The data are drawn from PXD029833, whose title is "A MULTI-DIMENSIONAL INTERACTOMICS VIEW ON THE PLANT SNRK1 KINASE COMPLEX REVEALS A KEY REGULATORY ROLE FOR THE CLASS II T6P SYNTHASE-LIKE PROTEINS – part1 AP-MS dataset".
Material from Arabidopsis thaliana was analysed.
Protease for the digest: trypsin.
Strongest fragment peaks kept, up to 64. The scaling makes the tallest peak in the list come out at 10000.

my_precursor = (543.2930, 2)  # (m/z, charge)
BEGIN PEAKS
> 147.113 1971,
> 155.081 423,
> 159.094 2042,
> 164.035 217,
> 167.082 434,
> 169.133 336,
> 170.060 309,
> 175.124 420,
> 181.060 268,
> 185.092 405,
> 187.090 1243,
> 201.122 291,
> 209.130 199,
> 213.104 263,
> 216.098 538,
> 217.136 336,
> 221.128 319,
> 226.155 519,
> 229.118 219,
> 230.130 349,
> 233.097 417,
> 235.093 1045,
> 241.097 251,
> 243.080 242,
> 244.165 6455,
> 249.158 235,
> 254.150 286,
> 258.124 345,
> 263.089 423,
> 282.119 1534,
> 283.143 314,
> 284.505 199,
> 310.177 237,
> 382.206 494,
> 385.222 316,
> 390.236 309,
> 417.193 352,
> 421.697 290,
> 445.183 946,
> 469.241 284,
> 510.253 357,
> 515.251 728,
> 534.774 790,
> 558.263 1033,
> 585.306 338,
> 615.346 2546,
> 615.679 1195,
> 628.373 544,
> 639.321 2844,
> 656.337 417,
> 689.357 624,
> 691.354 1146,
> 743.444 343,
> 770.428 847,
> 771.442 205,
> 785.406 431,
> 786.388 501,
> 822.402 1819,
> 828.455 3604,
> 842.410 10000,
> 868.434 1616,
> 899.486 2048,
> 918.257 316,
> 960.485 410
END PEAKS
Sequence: WAAEIRDPK
Match probability: 95%
Chemical formula: C49H76N14O14
Theoretical neutral mass: 1084.5665 Da
Mass error: +4.5 ppm
Bond coverage: 5 of 8
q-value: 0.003
Observed mass: 1084.571 Da
Annotation: 842.410 = b7 | 244.165 = y2 | 828.455 = y7 | 899.486 = y8 | 159.094 = imm. W | 147.113 = y1 | 534.774 = prec-NH3++ | 628.373 = y5 | 226.155 = y2-H2O | 230.130 = a2 | 258.124 = b2
Probable second peptide in the scan: SGHYIVEVKPQGVSK (3+, m/z 543.30): 282.119 = b3 | 390.236 = y4 | 445.183 = b4 | 558.263 = b5 | 615.346 = y6